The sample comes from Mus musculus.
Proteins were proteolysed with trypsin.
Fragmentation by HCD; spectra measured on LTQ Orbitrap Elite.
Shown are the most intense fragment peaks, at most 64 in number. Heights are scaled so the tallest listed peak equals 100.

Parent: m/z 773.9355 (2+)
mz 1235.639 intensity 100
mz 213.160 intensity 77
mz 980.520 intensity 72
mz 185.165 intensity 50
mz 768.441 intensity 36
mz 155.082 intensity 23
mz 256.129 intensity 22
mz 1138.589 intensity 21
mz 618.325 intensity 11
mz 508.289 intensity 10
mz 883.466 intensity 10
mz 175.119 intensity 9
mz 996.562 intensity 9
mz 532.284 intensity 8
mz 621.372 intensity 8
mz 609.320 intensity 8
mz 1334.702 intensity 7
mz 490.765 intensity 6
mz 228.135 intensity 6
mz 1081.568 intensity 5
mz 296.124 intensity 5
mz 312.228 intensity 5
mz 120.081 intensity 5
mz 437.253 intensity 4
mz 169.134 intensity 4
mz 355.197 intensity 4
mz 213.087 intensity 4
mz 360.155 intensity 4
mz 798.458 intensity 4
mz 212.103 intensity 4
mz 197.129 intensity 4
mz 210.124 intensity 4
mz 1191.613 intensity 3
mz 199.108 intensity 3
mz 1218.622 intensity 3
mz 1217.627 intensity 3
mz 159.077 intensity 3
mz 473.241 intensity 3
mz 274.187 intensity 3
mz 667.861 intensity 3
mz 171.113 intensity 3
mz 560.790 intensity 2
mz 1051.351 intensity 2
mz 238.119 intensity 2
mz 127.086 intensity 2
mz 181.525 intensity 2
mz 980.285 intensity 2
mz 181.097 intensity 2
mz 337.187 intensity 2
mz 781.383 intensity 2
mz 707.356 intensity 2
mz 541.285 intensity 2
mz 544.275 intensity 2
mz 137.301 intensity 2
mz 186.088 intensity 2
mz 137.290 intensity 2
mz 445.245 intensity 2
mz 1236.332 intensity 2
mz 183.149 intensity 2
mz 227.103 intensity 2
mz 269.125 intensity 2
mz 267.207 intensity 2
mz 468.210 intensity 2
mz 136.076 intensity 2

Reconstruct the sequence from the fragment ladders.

A precursor at m/z 773.9355 with charge 2+ means a neutral mass of 1545.856 Da.

y series, C-terminal end first, starting from the mass of water plus a proton (19.018):
y1 175.119: +156.101 = R
y2 274.187: +99.068 = V
y3 437.253: +163.066 = Y
y4 508.289: +71.036 = A
y5 621.372: +113.083 = L/I
y6 768.441: +147.069 = F
y7 883.466: +115.025 = D
y8 980.520: +97.054 = P
y9 1081.568: +101.048 = T
y10 1138.589: +57.021 = G
y11 1235.639: +97.050 = P
y12 1334.702: +99.063 = V
MH+ exceeds the last y ion by 212.16, corresponding to possibly L/I + V

The b ladder begins at 1.007 (a proton) and is read from the N-terminus:
b2 213.160: +212.153 = possibly L/I + V
b3 312.228: +99.068 = V

Sequence with mass gaps: (212.153 Da)VPGTPDFLAYVR. Leu and Ile weigh the same, so both are written L.

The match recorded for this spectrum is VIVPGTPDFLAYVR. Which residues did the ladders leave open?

212.153 = VI (calculated 212.152)
Calculated mass 1545.856 Da; observed 1545.856 Da.

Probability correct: 99%
Peak labels:
- 1235.639: y11
- 213.160: b2
- 980.520: y8
- 185.165: a2
- 768.441: y6
- 155.082: int. PG
- 256.129: int. PGT
- 1138.589: y10
- 618.325: y11++
- 508.289: y4
- 883.466: y7
- 175.119: y1
- 532.284: y9-H2O++
- 621.372: y5
- 609.320: y11-H2O++
- 1334.702: y12
- 490.765: y8++
- 1081.568: y9
- 312.228: b3
- 120.081: F immonium
- 437.253: y3
- 169.134: int. VP-CO
- 355.197: int. VPGT
- 213.087: int. PD
- 360.155: int. PDF
- 197.129: int. VP
- 199.108: int. TP
- 1218.622: y11-NH3
- 1217.627: y11-H2O
- 159.077: int. GT
- 473.241: int. PDFL
- 274.187: y2
- 667.861: y12++
- 171.113: int. TP-CO
- 560.790: y10-H2O++
- 238.119: int. PGT-H2O
- 127.086: int. PG-CO
- 181.097: int. TP-H2O
- 541.285: y9++
- 544.275: int. PDFLA
- 468.210: int. PGTPD
- 136.076: Y immonium